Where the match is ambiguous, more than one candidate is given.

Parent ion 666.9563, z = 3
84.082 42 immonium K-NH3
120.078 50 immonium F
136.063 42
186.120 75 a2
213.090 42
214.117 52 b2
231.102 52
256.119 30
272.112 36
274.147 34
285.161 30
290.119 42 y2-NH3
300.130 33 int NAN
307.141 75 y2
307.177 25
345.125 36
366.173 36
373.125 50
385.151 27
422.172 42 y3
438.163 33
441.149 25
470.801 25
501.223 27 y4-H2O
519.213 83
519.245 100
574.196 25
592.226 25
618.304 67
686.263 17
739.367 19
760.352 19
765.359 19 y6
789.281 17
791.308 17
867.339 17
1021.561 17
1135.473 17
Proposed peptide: NVAGM(+15.99)ENANSTEFVPDC(+57.02)K (60%); or anything else (40%)

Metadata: The sample was obtained from Klebsiella pneumoniae. Phosphoproteomics of bacteria using a phosphopeptide enrichment protocol designed to identify over 1000 phosphopeptides from a single bacterial sample, used to define serine/threonine phosphorylation motifs. The sample: extract: phosphopeptide enrichment. Digestion was done with trypsin. Acquired on TripleTOF 5600.